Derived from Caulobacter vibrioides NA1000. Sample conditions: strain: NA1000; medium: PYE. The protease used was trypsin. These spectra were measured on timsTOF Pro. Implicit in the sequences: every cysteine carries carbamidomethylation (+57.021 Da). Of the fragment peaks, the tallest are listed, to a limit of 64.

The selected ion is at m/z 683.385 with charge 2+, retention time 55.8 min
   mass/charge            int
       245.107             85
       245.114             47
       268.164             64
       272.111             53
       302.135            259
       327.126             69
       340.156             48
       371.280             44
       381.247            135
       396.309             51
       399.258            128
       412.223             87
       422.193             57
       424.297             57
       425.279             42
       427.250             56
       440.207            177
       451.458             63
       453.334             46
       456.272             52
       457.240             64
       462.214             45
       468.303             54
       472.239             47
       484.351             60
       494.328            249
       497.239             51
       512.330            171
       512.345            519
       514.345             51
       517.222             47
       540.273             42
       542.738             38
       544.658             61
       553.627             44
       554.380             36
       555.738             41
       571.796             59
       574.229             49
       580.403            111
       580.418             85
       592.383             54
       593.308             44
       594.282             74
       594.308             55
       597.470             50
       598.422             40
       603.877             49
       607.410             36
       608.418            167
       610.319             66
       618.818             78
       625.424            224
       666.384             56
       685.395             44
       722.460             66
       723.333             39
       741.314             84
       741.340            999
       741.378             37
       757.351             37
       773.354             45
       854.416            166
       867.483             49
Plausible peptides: {"ATLLLLPGDGIGPE": 0.90}
Mods: none; Chemical formula: C62H104N14O20; Monoisotopic mass: 1364.7551 Da; Organism: Caulobacter vibrioides; Observed mass: 1364.755 Da; Residues whose order the peaks leave open: A1-L4, P7-D9, G10-I11, P13-E14
Interpreted peaks:
245.114 → y(2)+
268.164 → b(3)-H2O+
302.135 → y(3)+
327.126 → internal PGDG
381.247 → b(4)-H2O+
399.258 → b(4)+
472.239 → y(5)+
484.351 → a(5)+
494.328 → b(5)-H2O+
512.345 → b(5)+
607.410 → b(6)-H2O+
625.424 → b(6)+
723.333 → y(8)-H2O+
741.340 → y(8)+
854.416 → y(9)+